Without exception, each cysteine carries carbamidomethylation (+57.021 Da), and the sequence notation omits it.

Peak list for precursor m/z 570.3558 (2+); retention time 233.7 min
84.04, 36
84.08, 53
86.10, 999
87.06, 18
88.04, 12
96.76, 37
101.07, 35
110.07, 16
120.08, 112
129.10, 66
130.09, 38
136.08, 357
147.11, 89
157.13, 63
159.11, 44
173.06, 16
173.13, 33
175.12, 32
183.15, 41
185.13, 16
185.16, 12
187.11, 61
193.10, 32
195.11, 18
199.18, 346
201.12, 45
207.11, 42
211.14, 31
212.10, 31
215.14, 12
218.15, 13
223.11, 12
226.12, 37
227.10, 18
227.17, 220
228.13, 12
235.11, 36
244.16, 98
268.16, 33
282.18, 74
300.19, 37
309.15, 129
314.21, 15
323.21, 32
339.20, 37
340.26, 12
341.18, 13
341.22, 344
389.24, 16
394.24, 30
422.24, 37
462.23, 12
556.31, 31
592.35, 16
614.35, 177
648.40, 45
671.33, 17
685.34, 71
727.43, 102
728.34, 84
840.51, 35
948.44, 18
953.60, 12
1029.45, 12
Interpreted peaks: 147.11 [y1 +K]; 389.24 [y3 +LE]; 614.35 [y5 +PQ]; 727.43 [y6 +L]; 840.51 [y7 +I]; 953.60 [y8 +L]; 187.11 [b2 +VS]; 300.19 [b3 +L]; 129.10 [y1-H2O]; 130.09 [y1-NH3]; 282.18 [b3-H2O]; 159.11 [a2]; 314.21 [internal SLI]; 339.20 [internal LPQ]; 340.26 [internal LIL]; 84.04 [imm E-H2O]; 84.08 [imm K-NH3]; 86.10 [imm L/I]; 101.07 [imm Q]
Proposed peptide: VSLILPQLEK
Match confidence: 99%
PTMs: none; Molecular formula: C53H94N12O15; Calculated mass: 1138.6962 Da; Mass error: +0.8 ppm; Share of listed intensity explained: 42%; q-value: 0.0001; From protein: U2A'/phosphoprotein 32 family A C-terminal domain-containing protein (TRIADDRAFT_52163, B3RLY1); Location: 110-119; Neutral mass: 1138.697 Da

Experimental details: The material is from Trichoplax sp. H2. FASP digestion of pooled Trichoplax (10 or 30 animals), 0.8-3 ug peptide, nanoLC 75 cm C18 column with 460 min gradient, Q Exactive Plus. Conditions of this sample: material: whole animals. Protease for the digest: trypsin. Ion dissociation was performed by HCD.